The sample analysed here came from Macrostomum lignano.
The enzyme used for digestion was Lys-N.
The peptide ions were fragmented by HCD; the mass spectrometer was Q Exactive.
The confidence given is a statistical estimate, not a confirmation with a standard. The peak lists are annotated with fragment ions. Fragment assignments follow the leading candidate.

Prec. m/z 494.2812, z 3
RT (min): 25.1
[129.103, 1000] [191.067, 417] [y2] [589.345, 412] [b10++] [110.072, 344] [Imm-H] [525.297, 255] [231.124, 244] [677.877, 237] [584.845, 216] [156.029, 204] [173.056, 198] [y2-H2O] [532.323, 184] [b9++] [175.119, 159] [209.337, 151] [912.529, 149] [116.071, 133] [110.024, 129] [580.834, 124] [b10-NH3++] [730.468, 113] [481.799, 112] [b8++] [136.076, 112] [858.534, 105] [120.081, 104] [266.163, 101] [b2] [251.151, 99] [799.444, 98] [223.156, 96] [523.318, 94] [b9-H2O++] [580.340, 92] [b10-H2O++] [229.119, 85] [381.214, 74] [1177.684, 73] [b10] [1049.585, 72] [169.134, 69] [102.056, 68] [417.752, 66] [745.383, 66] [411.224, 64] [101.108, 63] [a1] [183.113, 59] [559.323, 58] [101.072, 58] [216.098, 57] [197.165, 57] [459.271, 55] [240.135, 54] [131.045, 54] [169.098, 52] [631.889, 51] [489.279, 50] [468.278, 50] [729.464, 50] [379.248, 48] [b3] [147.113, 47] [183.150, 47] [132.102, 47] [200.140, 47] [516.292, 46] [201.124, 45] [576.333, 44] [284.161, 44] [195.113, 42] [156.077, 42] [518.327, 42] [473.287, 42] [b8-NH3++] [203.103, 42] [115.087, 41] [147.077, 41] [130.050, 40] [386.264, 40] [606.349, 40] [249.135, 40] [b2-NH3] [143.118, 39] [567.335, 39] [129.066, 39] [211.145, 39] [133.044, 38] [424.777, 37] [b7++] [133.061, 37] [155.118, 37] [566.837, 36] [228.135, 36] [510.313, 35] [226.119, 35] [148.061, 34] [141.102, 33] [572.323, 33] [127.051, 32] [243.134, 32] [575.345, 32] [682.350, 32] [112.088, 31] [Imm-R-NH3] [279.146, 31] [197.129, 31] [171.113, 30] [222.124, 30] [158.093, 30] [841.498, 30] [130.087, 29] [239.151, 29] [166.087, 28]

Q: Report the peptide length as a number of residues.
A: It has 13 residues.

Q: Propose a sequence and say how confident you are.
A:
- KHIIRISNTNIDG 99%

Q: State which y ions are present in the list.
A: y2.